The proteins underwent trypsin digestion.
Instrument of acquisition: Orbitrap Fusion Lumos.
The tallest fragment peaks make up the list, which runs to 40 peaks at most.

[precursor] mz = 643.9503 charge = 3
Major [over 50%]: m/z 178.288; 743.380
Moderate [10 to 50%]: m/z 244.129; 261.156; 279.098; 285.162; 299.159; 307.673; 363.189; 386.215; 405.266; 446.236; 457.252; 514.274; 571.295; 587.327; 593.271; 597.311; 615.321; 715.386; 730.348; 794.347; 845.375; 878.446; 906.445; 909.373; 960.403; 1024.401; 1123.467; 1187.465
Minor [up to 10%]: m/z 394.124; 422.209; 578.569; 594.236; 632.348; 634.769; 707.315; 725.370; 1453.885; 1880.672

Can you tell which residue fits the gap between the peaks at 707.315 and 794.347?
Measured gap 87.032 versus residue mass 87.032: a match to serine (S).

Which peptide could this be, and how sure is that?
1) TRGAAGTQYDDSNM[+15.9949]GQNK | 99%

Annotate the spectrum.
244.13 (y2-NH3) | 261.16 (y2) | 279.10 (internal YD) | 299.16 (b7-H2O^2) | 363.19 (b8-H2O^2) | 386.22 (b4) | 394.12 (internal YDD) | 446.24 (y4) | 457.25 (b5) | 514.27 (b6) | 587.33 (a7) | 593.27 (y5) | 594.24 (y10^2) | 597.31 (b7-H2O) | 615.32 (b7) | 707.32 (y6) | 715.39 (a8) | 725.37 (b8-H2O) | 730.35 (y7-CH4SO) | 743.38 (b8) | 794.35 (y7) | 845.38 (y8-CH4SO) | 878.45 (a9) | 906.45 (b9) | 909.37 (y8) | 960.40 (y9-CH4SO) | 1024.40 (y9) | 1123.47 (y10-CH4SO) | 1187.47 (y10)